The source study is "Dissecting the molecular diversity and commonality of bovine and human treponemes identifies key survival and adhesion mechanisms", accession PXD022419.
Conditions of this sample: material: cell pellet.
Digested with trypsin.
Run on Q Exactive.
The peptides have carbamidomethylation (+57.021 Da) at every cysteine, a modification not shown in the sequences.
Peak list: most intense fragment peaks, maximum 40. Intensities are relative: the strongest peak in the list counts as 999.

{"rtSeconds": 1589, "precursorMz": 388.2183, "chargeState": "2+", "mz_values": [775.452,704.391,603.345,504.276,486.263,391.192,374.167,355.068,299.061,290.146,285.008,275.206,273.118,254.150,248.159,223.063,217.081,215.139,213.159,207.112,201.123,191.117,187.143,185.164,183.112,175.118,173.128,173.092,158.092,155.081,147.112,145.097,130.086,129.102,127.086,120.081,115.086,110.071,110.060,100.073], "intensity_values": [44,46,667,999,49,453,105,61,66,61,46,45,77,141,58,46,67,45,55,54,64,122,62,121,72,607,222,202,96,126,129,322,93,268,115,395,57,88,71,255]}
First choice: ATVLTDR
P(correct): 0.99
PTMs: none | Precursor error: -2.0 ppm | Backbone bonds with an ion: 6 of 6 | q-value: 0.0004 | Protein: Uncharacterized protein (HMPREF9195_00522, A0AA87NUL4) | Protein positions: 29-35
Peaks accounted for: 504.276 = y4, 603.345 = y5, 175.118 = y1, 391.192 = y3, 145.097 = a2, 173.128 = int TV-CO, 173.092 = b2, 254.150 = b3-H2O, 155.081 = b2-H2O, 185.164 = int VL-CO, 374.167 = y3-NH3, 158.092 = y1-NH3, 273.118 = y2-NH3, 183.112 = int TV-H2O, 217.081 = int TD, 201.123 = int TV, 187.143 = int LT-CO, 290.146 = y2, 213.159 = int VL, 486.263 = y4-H2O, 704.391 = y6, 215.139 = int LT